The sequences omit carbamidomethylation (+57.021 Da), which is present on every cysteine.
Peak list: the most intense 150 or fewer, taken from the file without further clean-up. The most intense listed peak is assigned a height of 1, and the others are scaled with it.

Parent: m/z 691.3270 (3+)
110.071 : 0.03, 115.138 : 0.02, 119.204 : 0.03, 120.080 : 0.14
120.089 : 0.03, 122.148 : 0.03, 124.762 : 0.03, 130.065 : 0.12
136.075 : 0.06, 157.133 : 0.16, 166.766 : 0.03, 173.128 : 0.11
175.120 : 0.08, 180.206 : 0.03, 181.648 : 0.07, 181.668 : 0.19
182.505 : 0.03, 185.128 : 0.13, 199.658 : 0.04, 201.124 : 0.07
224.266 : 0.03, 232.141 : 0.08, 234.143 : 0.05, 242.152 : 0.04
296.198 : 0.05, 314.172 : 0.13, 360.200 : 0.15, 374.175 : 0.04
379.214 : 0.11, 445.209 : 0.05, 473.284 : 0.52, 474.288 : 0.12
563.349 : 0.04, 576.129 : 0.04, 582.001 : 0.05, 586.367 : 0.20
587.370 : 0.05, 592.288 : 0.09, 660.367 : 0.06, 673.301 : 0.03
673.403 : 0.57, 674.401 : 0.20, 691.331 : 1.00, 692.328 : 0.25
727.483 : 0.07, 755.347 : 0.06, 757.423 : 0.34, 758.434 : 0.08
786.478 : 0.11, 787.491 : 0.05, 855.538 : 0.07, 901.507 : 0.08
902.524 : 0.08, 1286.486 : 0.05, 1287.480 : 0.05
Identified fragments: 175.120 [y1+]; 232.141 [y2+]; 360.200 [y3+]; 473.284 [y4+]; 586.367 [y5+]; 673.403 [y6+]; 786.478 [y7+]; 901.507 [y8+]; 185.128 [b2+]; 314.172 [b3+]; 445.209 [b4+]; 592.288 [b5+]; 755.347 [b6+]; 1286.486 [b11+]; 157.133 [a2+]; 691.331 [precursor+++]; 173.128 [int(LS-CO)]; 201.124 [int(LS)]; 242.152 [int(IQ)]; 374.175 [int(LEM)]; 120.080 [immonium F]; 136.075 [immonium Y]; 474.288 [y4+ isotope]; 587.370 [y5+ isotope]; 674.401 [y6+ isotope]; 1287.480 [b11+ isotope]
Sequence: ALEMFYDDDADLSIIQGR
Estimated confidence: secure, 99%
PTMs: none
Chemical formula: C90H138N22O32S
Calculated mass: 2070.9568 Da
Matched intensity: 68%
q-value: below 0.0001
Protein's organism: Mycobacterium tuberculosis
Neutral mass: 2070.959 Da
Order not fixed by the main ion series: A1-L2, D7-A10

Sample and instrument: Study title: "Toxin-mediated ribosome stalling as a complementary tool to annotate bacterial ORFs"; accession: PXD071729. Organism(s): Mycobacterium tuberculosis H37Rv. Proteins were subjected to digestion with trypsin. Spectrometer: Orbitrap Eclipse.